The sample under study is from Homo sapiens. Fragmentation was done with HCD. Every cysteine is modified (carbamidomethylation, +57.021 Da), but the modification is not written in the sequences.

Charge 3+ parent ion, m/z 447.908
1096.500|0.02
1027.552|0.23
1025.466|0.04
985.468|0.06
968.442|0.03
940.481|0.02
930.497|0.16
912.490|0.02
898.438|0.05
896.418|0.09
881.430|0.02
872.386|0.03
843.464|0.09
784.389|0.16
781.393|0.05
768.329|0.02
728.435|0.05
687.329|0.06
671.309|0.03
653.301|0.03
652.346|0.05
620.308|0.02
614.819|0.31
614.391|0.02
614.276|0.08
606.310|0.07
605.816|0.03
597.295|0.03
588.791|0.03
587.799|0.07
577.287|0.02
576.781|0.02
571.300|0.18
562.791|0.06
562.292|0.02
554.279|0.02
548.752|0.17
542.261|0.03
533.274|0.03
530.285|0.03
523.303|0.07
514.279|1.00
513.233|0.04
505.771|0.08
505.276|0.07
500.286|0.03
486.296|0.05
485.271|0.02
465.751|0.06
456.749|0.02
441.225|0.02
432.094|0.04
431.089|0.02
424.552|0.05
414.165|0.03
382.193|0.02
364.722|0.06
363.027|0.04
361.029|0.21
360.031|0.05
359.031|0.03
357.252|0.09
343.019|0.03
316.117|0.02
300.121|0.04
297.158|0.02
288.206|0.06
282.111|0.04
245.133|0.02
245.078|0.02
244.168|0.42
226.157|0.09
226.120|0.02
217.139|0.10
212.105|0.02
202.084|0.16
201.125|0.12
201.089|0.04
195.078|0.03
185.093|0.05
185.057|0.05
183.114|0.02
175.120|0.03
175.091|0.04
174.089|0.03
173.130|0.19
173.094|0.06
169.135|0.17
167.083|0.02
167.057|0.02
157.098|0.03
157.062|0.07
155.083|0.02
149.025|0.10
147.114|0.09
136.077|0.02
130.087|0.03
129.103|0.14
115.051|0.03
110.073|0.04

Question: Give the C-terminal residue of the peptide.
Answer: Lysine (K).

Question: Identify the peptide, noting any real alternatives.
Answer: ISNPSDNKELPK [firm]

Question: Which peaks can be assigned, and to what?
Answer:
y1-H2O: 129.103
y1-NH3: 130.087
y1: 147.114
internal-PS-CO: 157.098
internal-PS-H2O: 167.083
a2: 173.130
internal-SN-CO: 174.089
b2-H2O: 183.114
internal-PS: 185.093
b2: 201.125
internal-SN: 202.084
internal-NP: 212.105
y2-H2O: 226.157
y2: 244.168
internal-PSD-H2O: 282.111
b3-H2O: 297.158
internal-PSD: 300.121
y3: 357.252
y6++: 364.722
internal-NPSD: 414.165
y8-H2O++: 456.749
y8++: 465.751
y4: 486.296
y9-H2O++: 505.276
y9-NH3++: 505.771
y9++: 514.279
internal-PSDNK: 542.261
y10-H2O++: 562.292
y10-NH3++: 562.791
y10++: 571.300
y11-H2O++: 605.816
y5: 614.391
y11++: 614.819
internal-PSDNKE: 671.309
y6: 728.435
y7: 843.464
y8-H2O: 912.490
y8: 930.497
b9-NH3: 968.442
b9: 985.468
y9: 1027.552

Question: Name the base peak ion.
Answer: The peak at m/z 514.279 belongs to y9++, i.e. the last 9 residues (PSDNKELPK), charge 2+.

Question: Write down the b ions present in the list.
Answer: b2 and b9.

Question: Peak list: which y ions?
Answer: y1, y2, y3, y4, y5, y6, y7, y8, y9, y10 and y11.

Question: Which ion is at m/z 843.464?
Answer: The peak at m/z 843.464 belongs to y7, i.e. the last 7 residues (DNKELPK), charge 1+.